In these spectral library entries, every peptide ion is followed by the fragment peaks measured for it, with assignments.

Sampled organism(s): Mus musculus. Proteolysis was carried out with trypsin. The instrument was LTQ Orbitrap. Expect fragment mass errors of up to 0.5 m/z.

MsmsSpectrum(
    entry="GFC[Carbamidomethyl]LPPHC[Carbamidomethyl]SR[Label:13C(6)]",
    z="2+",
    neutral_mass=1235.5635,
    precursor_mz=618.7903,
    peak_list=[(274.19, 9), (275.17, 3), (326.30, 4), (341.17, 3), (342.06, 3), (358.53, 4), (365.08, 18, "b3"), (366.02, 5, "b3+i"), (376.25, 3), (380.16, 11, "y6^2"), (387.16, 8), (428.13, 5, "y3"), (437.01, 4), (450.24, 4, "a4"), (508.10, 6), (516.89, 9, "y8^2"), (544.37, 4), (545.66, 7), (546.29, 19), (547.27, 7), (572.63, 3), (574.23, 6), (581.98, 7), (583.29, 12), (597.00, 4), (600.34, 18), (601.30, 46), (602.33, 6), (605.03, 3), (608.96, 7), (610.15, 14), (661.01, 4), (662.32, 6, "y5"), (670.41, 3), (759.16, 100, "y6"), (760.19, 39, "y6+i"), (809.29, 3, "b7"), (819.41, 4), (872.44, 8, "y7"), (873.34, 7)]
)
Confidence: very strong, 99%

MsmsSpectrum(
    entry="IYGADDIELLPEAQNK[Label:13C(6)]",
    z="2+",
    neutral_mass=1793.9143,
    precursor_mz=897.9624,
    peak_list=[(466.52, 5, "y4"), (554.50, 3), (555.75, 4), (569.56, 9), (570.47, 12), (617.17, 3, "b6-H2O"), (635.15, 5, "b6"), (674.33, 3, "y6-H2O"), (675.35, 5, "y6-NH3"), (692.42, 100, "y6"), (693.35, 4, "y6+i"), (740.62, 6), (741.97, 3), (805.48, 22, "y7"), (806.74, 4), (812.33, 4), (827.42, 4), (841.51, 4, "y15^2"), (854.55, 35), (855.52, 62), (859.51, 5, "b8-H2O"), (861.29, 3), (867.35, 3), (876.73, 8), (877.51, 4), (879.38, 5), (880.51, 55), (881.51, 61), (889.20, 3, "parent-H2O^2"), (918.76, 9, "y8"), (940.42, 4), (972.43, 7, "b9-H2O"), (990.42, 14, "b9"), (991.57, 5, "b9+i"), (1047.62, 21, "y9"), (1085.40, 7), (1103.43, 44, "b10"), (1104.54, 8, "b10+i"), (1160.73, 4, "y10"), (1390.71, 4, "y12")]
)
Confidence: very strong, 99%